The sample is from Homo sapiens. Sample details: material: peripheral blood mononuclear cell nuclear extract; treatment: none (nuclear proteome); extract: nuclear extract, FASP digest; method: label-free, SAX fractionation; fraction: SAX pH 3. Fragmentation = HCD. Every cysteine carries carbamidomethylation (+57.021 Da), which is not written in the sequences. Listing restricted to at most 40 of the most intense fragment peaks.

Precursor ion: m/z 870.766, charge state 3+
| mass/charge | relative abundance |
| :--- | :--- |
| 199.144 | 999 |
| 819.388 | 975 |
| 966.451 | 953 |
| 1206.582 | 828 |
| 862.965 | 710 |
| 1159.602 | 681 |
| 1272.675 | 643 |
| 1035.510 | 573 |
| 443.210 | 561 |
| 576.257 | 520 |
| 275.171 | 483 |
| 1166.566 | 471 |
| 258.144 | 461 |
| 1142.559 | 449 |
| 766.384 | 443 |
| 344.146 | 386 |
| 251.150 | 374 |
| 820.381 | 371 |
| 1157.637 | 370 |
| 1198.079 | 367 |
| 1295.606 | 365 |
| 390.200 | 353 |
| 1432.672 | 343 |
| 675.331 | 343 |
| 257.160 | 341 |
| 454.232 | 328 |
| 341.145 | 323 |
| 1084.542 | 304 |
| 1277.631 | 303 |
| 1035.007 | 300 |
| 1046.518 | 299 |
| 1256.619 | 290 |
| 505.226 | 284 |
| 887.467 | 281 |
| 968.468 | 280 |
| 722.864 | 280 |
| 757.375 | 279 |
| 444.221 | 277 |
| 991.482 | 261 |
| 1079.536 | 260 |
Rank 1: VVEDVSWHLLHESLFGSVADDQK
Est. probability: 0.99
Matched intensity: 70%; Neutral mass: 2609.276 Da
Peaks accounted for:
y2 275.171
y3 390.200
y4 505.226
y5 576.257
y6 675.331
y8 819.388
y9 966.451
y10 1079.536
y11 1166.566
y12 1295.606
y13 1432.672
y17++ 991.482
y18++ 1035.007
y19++ 1084.542
y21++ 1206.582
b2 199.144
b4 443.210
b12++ 722.864
b13++ 766.384
b17++ 968.468
y2-H2O 257.160
y2-NH3 258.144
y21-NH3++ 1198.079
b13-H2O++ 757.375
HL internal 251.150
VED internal 344.146
y18++ 13C 1035.510